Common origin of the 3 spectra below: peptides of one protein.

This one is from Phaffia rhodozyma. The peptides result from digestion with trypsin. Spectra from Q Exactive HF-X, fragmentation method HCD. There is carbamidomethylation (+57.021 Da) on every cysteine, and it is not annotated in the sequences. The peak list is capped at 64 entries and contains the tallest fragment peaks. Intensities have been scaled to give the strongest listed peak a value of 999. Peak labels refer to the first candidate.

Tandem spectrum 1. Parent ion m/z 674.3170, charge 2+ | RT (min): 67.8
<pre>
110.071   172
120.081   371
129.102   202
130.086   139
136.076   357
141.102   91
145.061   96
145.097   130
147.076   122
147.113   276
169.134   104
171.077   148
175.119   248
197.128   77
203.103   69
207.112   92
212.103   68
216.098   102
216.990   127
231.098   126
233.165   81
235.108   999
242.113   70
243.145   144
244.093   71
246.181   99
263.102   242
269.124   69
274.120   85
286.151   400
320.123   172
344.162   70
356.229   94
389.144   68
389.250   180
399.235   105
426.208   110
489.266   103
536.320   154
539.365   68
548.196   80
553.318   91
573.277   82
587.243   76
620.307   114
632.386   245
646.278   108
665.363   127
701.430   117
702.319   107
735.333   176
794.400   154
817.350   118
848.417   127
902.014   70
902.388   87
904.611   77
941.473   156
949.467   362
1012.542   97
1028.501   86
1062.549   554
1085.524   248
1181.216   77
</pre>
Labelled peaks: 147.113 is y1, 389.250 is y2, 536.320 is y3, 665.363 is y4, 794.400 is y5, 941.473 is y6, 1028.501 is y7, 1085.524 is y8, 263.102 is b2, 320.123 is b3, 129.102 is y1-18, 130.086 is y1-17, 389.144 is b4-18, 235.108 is a2, 120.081 is imm(F)
Top candidate: DFGSFEEFK[+114.0429]K, probability 0.99

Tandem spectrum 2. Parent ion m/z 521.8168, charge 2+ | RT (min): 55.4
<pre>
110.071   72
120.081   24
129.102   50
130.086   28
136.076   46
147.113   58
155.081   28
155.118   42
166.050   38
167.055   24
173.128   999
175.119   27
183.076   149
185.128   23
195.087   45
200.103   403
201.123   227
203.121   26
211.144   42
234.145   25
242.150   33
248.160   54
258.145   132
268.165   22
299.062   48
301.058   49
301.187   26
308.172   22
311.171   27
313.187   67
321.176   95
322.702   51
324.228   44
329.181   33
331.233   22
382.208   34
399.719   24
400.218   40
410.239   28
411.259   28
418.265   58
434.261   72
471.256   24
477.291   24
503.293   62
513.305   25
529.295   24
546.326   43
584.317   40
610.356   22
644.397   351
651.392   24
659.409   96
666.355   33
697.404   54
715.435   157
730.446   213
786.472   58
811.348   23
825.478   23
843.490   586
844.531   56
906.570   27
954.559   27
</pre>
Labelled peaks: 147.113 is y1, 331.233 is y3, 418.265 is y4, 546.326 is y5, 659.409 is y6, 730.446 is y7, 200.103 is b2, 313.187 is b3, 129.102 is y1-18, 130.086 is y1-17, 529.295 is y5-17, 954.559 is y9-17, 477.291 is y9-18^2, 183.076 is b2-17, 513.305 is precursor-17^2
Top candidate: AQIALQSALK, probability 0.99
Looks chimeric with: SLGAAPLLSSK (2+, m/z 522.31): 201.123 is b2, 234.145 is y2, 258.145 is b3, 321.176 is y3, 329.181 is b4, 400.218 is b5, 434.261 is y4, 610.356 is b7, 644.397 is y6, 715.435 is y7, 786.472 is y8, 843.490 is y9

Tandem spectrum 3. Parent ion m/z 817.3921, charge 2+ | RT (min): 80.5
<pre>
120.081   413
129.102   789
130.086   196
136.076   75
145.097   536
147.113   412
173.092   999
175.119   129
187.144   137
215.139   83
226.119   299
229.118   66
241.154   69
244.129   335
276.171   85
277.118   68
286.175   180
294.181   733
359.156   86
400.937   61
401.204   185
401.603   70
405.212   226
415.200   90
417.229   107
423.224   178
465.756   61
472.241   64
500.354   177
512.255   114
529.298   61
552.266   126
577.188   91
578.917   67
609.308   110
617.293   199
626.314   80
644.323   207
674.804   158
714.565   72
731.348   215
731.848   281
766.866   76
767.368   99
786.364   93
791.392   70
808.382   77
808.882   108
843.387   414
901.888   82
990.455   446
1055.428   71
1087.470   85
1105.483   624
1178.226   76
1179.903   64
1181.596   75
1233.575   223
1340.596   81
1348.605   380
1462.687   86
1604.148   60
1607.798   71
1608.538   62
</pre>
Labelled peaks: 147.113 is y1, 294.181 is y2, 423.224 is y3, 552.266 is y4, 786.364 is y6, 843.387 is y7, 990.455 is y8, 1105.483 is y9, 1233.575 is y10, 617.293 is y10^2, 1348.605 is y11, 674.804 is y11^2, 731.348 is y12^2, 766.866 is y13^2, 173.092 is b2, 286.175 is b3, 401.204 is b4, 529.298 is b5, 644.323 is b6, 791.392 is b7, 1340.596 is b12, 129.102 is y1-18, 130.086 is y1-17, 276.171 is y2-18, 405.212 is y3-18, 1087.470 is y9-18, 626.314 is b6-18, 145.097 is a2, 808.382 is precursor-18^2, 808.882 is precursor-17^2, 229.118 is int. ID, 244.129 is int. DK, 277.118 is int. FE, 359.156 is int. DKD, 472.241 is int. IDKD, 120.081 is imm(F), 731.848 is y12^2 iso1, 767.368 is y13^2 iso1
Top candidate: TAIDKDFGSFEEFK, probability 0.99

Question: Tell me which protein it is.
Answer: Superoxide dismutase (A0A0F7SJJ7).

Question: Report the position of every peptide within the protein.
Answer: AQIALQSALK (55-64), TAIDKDFGSFEEFK (97-110), DFGSFEEFKK (102-111).

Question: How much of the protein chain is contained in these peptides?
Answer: 13%, that is 25 of 198 residues.